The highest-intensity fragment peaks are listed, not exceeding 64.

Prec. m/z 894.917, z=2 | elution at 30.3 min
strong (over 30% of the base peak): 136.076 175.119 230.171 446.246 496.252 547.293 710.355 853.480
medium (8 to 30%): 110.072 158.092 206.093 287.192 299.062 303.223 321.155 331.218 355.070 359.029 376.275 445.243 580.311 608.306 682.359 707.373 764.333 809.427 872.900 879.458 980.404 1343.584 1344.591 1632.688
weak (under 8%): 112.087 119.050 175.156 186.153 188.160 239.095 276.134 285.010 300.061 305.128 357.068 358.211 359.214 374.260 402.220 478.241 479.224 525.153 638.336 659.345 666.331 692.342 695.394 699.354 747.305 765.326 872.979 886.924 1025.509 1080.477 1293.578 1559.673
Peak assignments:
175.119,y1
496.252,y4
764.333,y7
980.404,y9
1343.584,y12
331.218,b1
446.246,b2
547.293,b3
710.355,b4
809.427,b5
1293.578,b10
158.092,y1-NH3
321.155,y2-NH3
478.241,y4-H2O
479.224,y4-NH3
747.305,y7-NH3
692.342,b4-H2O
303.223,a1
682.359,a4
112.087,R-NH3 immonium
136.076,Y immonium
230.171,cleaved tag
1344.591,y12 isotope
Shortlist: {"[+229.1629]-TDTYVTDNGD[-18.0106]GTYR": 0.85}
Formula: C73[13C]4H114N19[15N]O29; Calculated mass: 1787.8165 Da; Share of listed intensity explained: 64%; Backbone bonds with an ion: 8 of 13; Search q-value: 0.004; Protein match: Filamin-C (Flnc, Q8VHX6); Position in protein: 1301-1314; Neutral mass: 1787.819 Da

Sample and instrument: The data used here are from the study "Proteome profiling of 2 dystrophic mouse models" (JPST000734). The sample comes from Mus musculus. Experimental condition: strain: C57BL/6 background; material: tibialis anterior muscle; health: mixed: healthy and Duchenne muscular dystrophy models; multiplexed genotypes: wild type, mdx, mdx52 (3 mice each); fraction: IEF fraction 17. The peptides result from digestion with trypsin. These are HCD spectra acquired on Q Exactive.